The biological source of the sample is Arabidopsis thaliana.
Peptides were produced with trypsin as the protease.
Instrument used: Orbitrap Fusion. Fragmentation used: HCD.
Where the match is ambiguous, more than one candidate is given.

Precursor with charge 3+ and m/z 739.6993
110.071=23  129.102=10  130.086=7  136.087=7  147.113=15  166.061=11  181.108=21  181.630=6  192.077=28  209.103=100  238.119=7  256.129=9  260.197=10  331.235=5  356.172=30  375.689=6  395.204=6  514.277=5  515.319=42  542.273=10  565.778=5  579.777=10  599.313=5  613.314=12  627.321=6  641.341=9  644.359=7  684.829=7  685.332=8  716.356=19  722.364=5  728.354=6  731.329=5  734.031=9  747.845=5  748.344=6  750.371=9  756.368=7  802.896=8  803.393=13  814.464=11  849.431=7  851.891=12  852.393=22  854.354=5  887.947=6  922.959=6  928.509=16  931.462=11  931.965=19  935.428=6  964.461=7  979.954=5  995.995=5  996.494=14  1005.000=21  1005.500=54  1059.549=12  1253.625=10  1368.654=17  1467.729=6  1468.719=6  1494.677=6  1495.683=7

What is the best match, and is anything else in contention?
- AHFSGLHVN(+0.98)GHMNGLEPSALK (prob. 0.99)

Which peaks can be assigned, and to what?
y1+ = 147.113; y2+ = 260.197; y3+ = 331.235; y5+ = 515.319; y6+ = 644.359; y8+ = 814.464; y9+ = 928.509; y10+ = 1059.549; y12+ = 1253.625; y12++ = 627.321; y13+ = 1368.654; y13++ = 684.829; y14+ = 1467.729; y15++ = 802.896; y17++ = 887.947; y18++ = 931.462; y19++ = 1005.000; b2+ = 209.103; b3+ = 356.172; b6+ = 613.314; b7+ = 750.371; b7++ = 375.689; b8+ = 849.431; b9+ = 964.461; b11++ = 579.777; b16++ = 851.891; y1-H2O+ = 129.102; y1-NH3+ = 130.086; y18-NH3++ = 922.959; y19-H2O++ = 995.995; y19-NH3++ = 996.494; b18-NH3++ = 935.428; a2+ = 181.108; prec-NH3+++ = 734.031; int. PSA-H2O = 238.119; int. PSA = 256.129; int. SGLH = 395.204; Imm-H = 110.071; y13++ iso1 = 685.332; y15++ iso1 = 803.393; b16++ iso1 = 852.393; y18++ iso1 = 931.965

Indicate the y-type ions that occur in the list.
y1, y2, y3, y5, y6, y8, y9, y10, y12, y13, y14, y15, y17, y18 and y19.